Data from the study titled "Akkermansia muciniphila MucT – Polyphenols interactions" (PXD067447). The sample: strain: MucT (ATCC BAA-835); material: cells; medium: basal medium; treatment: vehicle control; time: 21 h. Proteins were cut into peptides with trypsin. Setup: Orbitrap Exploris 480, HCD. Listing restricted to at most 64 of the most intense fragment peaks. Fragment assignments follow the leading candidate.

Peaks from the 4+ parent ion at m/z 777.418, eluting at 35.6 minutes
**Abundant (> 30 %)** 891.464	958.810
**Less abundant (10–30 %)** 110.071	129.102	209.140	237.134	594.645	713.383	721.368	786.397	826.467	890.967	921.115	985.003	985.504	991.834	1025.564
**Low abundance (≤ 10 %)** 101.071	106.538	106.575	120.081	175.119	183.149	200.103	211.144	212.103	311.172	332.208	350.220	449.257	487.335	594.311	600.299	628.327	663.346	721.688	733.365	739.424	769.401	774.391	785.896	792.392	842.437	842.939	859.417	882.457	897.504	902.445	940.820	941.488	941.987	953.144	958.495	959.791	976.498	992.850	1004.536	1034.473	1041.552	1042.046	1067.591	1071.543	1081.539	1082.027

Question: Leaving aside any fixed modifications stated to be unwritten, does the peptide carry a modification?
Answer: Modifications to report: none.

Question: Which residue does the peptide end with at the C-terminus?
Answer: The residue is arginine (R).

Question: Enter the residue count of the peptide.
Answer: Residues: 30.

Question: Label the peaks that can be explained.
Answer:
- y1 +R, 175.119
- y4 +KLA, 487.335
- y6 +HD, 739.424
- y10, 1067.591
- y14 2+, 721.368
- y15 2+ +E, 785.896
- y16 2+ +L, 842.437
- y17 2+ +P, 890.967
- y17 3+, 594.311
- y18 2+ +T, 941.488
- y19 2+ +S, 985.003
- y20 2+ +I, 1041.552
- b6, 600.299
- b7 +I, 713.383
- b8 +I, 826.467
- b9 +A, 897.504
- b9 2+, 449.257
- b10 +Q, 1025.564
- y17-NH3 2+, 882.457
- y19-NH3 2+, 976.498
- imm Q, 101.071
- imm H, 110.071
- y17 3+ isotope, 594.645
- y15 2+ isotope, 786.397
- y16 2+ isotope, 842.939
- y17 2+ isotope, 891.464
- y18 2+ isotope, 941.987
- y19 2+ isotope, 985.504
- y20 2+ isotope, 1042.046

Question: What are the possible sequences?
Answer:
1. KLDAGDIIAQISTPLEGSETGGTLHDKLAR (prob. 85%)
2. KLDAGDIIAQISTPLEGTETGGSLHDKLAR (prob. 10%)
More than one peptide fits the precursor and some of the fragments.

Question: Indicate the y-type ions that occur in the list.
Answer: y1, y4, y6, y10, y14, y15, y16, y17, y18, y19 and y20.

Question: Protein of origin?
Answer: Methionyl-tRNA formyltransferase (fmt, B2UQR9), residues 140 to 169.

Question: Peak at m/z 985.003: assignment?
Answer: The annotation at m/z 985.003 is y19 2+, which stands for the last 19 residues (STPLEGSETGGTLHDKLAR), charge 2+.

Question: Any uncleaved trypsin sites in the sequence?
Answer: 2 missed: after K1 and K27.